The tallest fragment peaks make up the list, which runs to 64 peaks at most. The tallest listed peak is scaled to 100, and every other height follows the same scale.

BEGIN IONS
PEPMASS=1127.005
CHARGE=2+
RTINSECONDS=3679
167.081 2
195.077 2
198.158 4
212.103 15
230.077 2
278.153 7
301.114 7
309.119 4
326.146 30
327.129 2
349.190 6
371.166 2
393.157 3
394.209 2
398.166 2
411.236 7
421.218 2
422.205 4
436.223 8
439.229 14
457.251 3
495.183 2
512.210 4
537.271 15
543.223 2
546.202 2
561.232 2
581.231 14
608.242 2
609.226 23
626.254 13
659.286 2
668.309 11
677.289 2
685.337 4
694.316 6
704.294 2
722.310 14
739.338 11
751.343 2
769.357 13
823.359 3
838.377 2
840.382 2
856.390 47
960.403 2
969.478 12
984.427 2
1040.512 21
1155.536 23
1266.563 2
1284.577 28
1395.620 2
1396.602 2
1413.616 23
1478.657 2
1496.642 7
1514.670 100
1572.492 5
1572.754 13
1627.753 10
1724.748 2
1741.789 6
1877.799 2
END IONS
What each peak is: 278.15 y2 +MK | 349.19 y3 +A | 436.22 y4 +S | 537.27 y5 +T | 668.31 y6 +M | 769.36 y7 +T | 856.39 y8 +S | 969.48 y9 +I | 1040.51 y10 +A | 1155.54 y11 +D | 1284.58 y12 +E | 1413.62 y13 +E | 1514.67 y14 +T | 1627.75 y15 +I | 1741.79 y16 +N | 301.11 b4 | 398.17 b5 +P | 512.21 b6 +N | 626.25 b7 +N | 739.34 b8 +I | 840.38 b9 +T | 751.34 y7-H2O | 838.38 y8-H2O | 1266.56 y12-H2O | 1395.62 y13-H2O | 1396.60 y13-NH3 | 495.18 b6-NH3 | 608.24 b7-H2O | 609.23 b7-NH3 | 722.31 b8-NH3 | 823.36 b9-NH3 | 212.10 int(PN) | 230.08 int(GGD) | 326.15 int(PNN) | 327.13 int(DPN) | 439.23 int(PNNI)
Peptide call: AGGDPNNITEEDAISTMTSAMK (99%)
Modifications: none
Cleavages seen: 17 of 21
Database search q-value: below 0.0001
Organism: Schistosoma mansoni
Order not fixed by the main ion series: A1-D4, M21-K22

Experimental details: Taxon: Schistosoma mansoni. Digestion was done with trypsin.